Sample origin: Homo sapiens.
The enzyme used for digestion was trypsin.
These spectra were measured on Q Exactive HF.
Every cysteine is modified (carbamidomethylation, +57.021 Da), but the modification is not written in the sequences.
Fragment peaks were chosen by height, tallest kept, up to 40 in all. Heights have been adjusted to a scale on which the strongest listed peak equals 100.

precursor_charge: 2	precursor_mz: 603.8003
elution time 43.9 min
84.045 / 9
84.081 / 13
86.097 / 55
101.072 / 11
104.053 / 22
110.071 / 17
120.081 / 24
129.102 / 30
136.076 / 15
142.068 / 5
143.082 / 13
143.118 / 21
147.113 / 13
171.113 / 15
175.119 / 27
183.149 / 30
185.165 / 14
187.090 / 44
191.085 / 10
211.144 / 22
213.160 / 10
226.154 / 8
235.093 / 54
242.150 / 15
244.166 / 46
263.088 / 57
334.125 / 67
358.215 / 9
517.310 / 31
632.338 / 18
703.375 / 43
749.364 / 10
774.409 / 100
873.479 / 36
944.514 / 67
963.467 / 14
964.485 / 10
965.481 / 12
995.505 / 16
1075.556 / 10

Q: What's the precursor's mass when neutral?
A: Mass (neutral) 1205.586 Da, computed as (m/z − 1.00728) × 2.

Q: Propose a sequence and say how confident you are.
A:
1. MMAVAADTLQR: near certain

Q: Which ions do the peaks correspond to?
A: 175.119 = y1, 517.310 = y4, 632.338 = y5, 703.375 = y6, 774.409 = y7, 873.479 = y8, 944.514 = y9, 1075.556 = y10, 263.088 = b2, 334.125 = b3, 235.093 = a2, 143.082 = internal AA, 143.118 = internal AV-CO, 171.113 = internal AV, 242.150 = internal LQ, 84.045 = imm. Q-NH3, 86.097 = imm. L/I, 101.072 = imm. Q, 104.053 = imm. M

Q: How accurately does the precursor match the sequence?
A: Expected m/z 603.8021; deviation -3.0 ppm.

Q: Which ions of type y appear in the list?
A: y1, y4, y5, y6, y7, y8, y9 and y10.

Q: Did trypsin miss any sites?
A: The peptide contains none.

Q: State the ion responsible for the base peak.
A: m/z 774.409 is assigned as y7, that is, the last 7 residues (AADTLQR), charge 1+.